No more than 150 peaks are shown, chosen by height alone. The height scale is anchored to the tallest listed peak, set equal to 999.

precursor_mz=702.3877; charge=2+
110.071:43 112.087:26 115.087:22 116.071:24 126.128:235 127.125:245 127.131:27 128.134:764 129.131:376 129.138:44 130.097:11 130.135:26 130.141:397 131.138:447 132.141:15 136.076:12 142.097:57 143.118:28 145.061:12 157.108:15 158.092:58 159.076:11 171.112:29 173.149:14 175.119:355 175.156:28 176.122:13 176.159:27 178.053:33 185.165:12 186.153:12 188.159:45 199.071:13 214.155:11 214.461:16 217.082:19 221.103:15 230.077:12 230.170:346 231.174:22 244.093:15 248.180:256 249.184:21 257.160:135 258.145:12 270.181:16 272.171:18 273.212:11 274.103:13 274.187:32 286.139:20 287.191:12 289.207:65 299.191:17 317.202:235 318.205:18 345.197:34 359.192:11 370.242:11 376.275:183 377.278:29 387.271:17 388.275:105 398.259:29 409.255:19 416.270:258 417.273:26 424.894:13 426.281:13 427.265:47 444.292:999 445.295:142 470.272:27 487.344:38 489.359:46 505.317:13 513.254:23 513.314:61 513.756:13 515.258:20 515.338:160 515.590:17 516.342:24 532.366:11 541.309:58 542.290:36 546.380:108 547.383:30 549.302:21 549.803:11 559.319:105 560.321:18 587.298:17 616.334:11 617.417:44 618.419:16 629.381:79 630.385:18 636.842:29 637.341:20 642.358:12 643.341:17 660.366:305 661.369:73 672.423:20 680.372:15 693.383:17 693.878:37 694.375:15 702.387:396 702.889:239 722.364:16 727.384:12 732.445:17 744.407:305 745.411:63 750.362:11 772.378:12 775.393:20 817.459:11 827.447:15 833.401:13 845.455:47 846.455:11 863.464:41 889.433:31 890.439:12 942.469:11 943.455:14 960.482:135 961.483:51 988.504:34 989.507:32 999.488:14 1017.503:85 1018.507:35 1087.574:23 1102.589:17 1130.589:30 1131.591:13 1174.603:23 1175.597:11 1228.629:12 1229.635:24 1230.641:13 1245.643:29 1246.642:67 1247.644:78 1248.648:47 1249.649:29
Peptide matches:
#1 [+229.1629]-SVVNDTDGIVR 99%
Elemental formula: C56[13C]4H103N16[15N]O21; Calculated monoisotopic mass: 1402.7619 Da; Precursor mass error: -0.7 ppm; Backbone bonds with an ion: 10 of 10; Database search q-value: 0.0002
Fragment matches:
- 444.292: y4+
- 128.134: tag reporter
- 131.138: tag reporter
- 130.141: tag reporter
- 702.387: prec++
- 129.131: tag reporter
- 175.119: y1+
- 230.170: intact tag
- 744.407: b5+
- 660.366: y6+
- 416.270: b2+
- 127.125: tag reporter
- 702.889: prec++ 13C
- 317.202: b1+
- 126.128: tag reporter
- 515.338: b3+
- 445.295: y4+ 13C
- 960.482: b7+
- 257.160: y2-NH3+
- 388.275: a2+
- 559.319: y5+
- 1017.503: b8+
- 629.381: b4+
- 661.369: y6+ 13C
- 289.207: a1+
- 745.411: b5+ 13C
- 158.092: y1-NH3+
- 541.309: y5-H2O+
- 961.483: b7+ 13C
- 845.455: b6+
- 427.265: y4-NH3+
- 129.138: tag reporter
- 487.344: a3+
- 693.878: prec-NH3++
- 542.290: y5-NH3+
- 1018.507: b8+ 13C
- 988.504: y9+
- 274.187: y2+
- 989.507: a8+
- 889.433: y8+
- 1130.589: b9+
- 398.259: b2-H2O+
- 171.112: int(GI)
- 143.118: int(GI-CO)
- 127.131: tag reporter
- 112.087: immonium R-NH3
- 130.135: tag reporter
- 417.273: b2+ 13C
- 516.342: b3+ 13C
- 1087.574: y10+
- 231.174: intact tag 13C
- 775.393: y7+
- 286.139: int(DGI)
- 217.082: int(DT)
- 318.205: b1+ 13C
- 630.385: b4+ 13C
- 560.321: y5+ 13C
- 387.271: y3+
- 1102.589: a9+
- 693.383: prec-H2O++
- 643.341: y6-NH3+
- 270.181: int(GIV)
- 157.108: y1-H2O+
- 132.141: tag reporter 13C
- 694.375: prec-NH3++ 13C
- 827.447: b6-H2O+
- 999.488: b8-H2O+
- 943.455: b7-NH3+
- 199.071: int(DT-H2O)
- 274.103: int(TDG)
- 176.122: y1+ 13C
- 426.281: y4-H2O+
- 1131.591: b9+ 13C
- 642.358: y6-H2O+
- 727.384: b5-NH3+
- 230.077: int(ND)
- 890.439: y8+ 13C
- 846.455: b6+ 13C
- 942.469: b7-H2O+
- 817.459: a6+
- 370.242: y3-NH3+

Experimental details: Peptides were generated by digestion with trypsin.